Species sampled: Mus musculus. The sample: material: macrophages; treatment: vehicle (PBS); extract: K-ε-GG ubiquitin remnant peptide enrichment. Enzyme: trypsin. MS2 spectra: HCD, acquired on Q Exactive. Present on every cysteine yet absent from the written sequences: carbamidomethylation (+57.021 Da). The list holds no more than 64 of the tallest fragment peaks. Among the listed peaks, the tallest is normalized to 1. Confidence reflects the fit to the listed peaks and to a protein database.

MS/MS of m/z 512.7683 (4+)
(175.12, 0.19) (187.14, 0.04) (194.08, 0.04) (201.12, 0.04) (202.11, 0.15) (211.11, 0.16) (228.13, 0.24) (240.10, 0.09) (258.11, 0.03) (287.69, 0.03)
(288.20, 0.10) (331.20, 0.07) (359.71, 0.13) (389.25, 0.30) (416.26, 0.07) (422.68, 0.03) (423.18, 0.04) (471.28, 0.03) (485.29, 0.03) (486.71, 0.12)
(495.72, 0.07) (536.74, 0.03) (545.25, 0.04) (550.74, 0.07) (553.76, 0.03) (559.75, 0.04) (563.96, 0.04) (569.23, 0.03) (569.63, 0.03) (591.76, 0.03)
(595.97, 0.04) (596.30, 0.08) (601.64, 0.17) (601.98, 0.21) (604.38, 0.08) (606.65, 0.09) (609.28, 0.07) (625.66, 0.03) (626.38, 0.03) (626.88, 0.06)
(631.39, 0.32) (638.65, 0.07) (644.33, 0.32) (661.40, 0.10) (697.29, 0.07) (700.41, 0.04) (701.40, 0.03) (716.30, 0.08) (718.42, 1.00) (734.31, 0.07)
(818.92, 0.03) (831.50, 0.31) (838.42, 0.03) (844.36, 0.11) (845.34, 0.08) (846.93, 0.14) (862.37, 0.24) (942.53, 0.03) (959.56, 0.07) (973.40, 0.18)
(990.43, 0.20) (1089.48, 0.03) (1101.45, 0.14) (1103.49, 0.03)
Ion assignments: 175.12: y1+, 201.12: IS internal, 211.11: b2-NH3+, 228.13: b2+, 240.10: EQ-H2O internal, 258.11: EQ internal, 288.20: y2+, 359.71: y5++, 389.25: y3+, 416.26: y6++, 471.28: y7-H2O++, 536.74: b9-NH3++, 545.25: b9++, 609.28: b10++, 631.39: y4+, 700.41: y5-H2O+, 718.42: y5+, 831.50: y6+, 838.42: y13-NH3++, 846.93: y13++, 942.53: y7-NH3+, 959.56: y7+, 1089.48: b9+
Top hit: VQQGERDFEQISK(gg)TIR
Confidence: almost certain
Modified residues: a diglycine remnant of ubiquitin on K13
Chemical formula: C86H142N28O30
Precursor error: -0.3 ppm
Explained intensity: 50%
From protein: Sorting nexin-2 (Snx2, Q9CWK8)
Protein's organism: Mus musculus